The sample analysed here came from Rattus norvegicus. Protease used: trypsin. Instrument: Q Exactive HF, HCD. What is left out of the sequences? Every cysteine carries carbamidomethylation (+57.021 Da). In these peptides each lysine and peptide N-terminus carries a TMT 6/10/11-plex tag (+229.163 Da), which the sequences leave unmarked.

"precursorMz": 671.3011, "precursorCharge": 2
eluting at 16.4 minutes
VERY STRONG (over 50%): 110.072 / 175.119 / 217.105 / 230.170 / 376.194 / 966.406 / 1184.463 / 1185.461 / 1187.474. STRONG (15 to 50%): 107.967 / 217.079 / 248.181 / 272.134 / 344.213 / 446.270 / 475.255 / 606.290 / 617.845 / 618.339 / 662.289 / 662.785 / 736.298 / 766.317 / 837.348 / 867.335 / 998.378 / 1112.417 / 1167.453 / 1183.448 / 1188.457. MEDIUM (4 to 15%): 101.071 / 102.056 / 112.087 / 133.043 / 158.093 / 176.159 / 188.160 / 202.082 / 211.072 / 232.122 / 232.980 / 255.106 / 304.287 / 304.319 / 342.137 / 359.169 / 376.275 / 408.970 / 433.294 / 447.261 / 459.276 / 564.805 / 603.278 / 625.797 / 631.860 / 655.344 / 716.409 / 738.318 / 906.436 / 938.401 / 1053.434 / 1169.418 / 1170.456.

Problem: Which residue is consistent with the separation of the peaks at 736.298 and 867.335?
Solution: Taking the difference yields 131.037, in agreement with methionine (M), residue mass 131.040.

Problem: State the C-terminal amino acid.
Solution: Arginine, i.e. R.

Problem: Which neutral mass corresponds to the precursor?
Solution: From (m/z − 1.00728) × 2 we get 1340.588 Da.

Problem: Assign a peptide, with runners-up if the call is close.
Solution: NMMCAESNR
Probability: 99%
Close rivals: none

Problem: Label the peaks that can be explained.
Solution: imm. E at 102.06, imm. R-NH3 at 112.09, imm. C(cam) at 133.04, y1-NH3 at 158.09, y1 at 175.12, tag ion at 230.17, y2-NH3 at 272.13, b1 at 344.21, y3-NH3 at 359.17, y3 at 376.19, a2 at 447.26, b2 at 475.26, b3 at 606.29, prec-H2O++ at 662.29, prec-NH3++ at 662.79, y6 at 736.30, b4 at 766.32, b5 at 837.35, y7 at 867.34, a6 at 938.40, b6 at 966.41, y8 at 998.38, b7 at 1053.43